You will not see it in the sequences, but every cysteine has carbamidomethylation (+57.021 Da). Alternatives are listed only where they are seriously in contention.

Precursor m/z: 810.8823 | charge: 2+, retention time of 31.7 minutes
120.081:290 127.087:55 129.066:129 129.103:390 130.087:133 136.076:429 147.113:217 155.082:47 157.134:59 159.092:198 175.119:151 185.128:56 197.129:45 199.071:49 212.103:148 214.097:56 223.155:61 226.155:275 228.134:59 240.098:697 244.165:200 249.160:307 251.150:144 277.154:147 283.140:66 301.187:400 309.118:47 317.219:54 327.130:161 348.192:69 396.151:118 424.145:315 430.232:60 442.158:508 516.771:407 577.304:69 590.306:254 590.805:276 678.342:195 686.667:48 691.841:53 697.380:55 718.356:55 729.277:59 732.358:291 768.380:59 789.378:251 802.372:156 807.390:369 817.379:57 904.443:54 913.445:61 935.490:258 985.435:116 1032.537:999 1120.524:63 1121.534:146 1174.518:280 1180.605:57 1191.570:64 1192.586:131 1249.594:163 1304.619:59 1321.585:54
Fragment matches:
y(1) +K	147.113
y(2) +P	244.165
y(3) +G	301.187
y(4) +E	430.232
y(5) +F	577.304
y(6) +T	678.342
y(7) +E	807.390
y(8) +K	935.490
y(9) +P	1032.537
y(9)^2	516.771
y(10)^2 +F	590.306
b(2) +(-17.03)-QQ	240.098
b(3) +S	327.130
b(4) +D	442.158
y(1)-H2O	129.103
y(1)-NH3	130.087
y(2)-H2O	226.155
y(7)-H2O	789.378
b(3)-H2O	309.118
b(4)-H2O	424.145
a(2)	212.103
precursor-NH3^2	802.372
int GP-CO	127.087
int GP	155.082
int PKETFE	732.358
immonium F	120.081
y(10)^2 isotope	590.805
Proposed peptide: (-17.03)-QQSDFPKETFEGPK (confidence 99%)
Chemical formula: C73H105N17O25; Calculated mass: 1619.7468 Da; Explained intensity: 66%; Cleavages seen: 12 of 13; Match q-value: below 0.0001; Source protein: Probable ATP-dependent RNA helicase DHX40 (DHX40, Q8IX18); Residues: 602-615; Organism: Homo sapiens; Order not shown by the fragments: Q1-Q2

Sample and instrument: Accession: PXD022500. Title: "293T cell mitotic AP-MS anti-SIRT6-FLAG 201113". The specimen is from Homo sapiens. Recorded for this sample: strain: HEK293T; material: cells; treatment: paclitaxel (mitotic arrest); time: mitosis; medium: DMEM with 10% fetal bovine serum; extract: anti-FLAG immunoprecipitation, in-gel digest. The proteins had been digested by trypsin. The peptide ions were fragmented by HCD; the mass spectrometer was Q Exactive HF.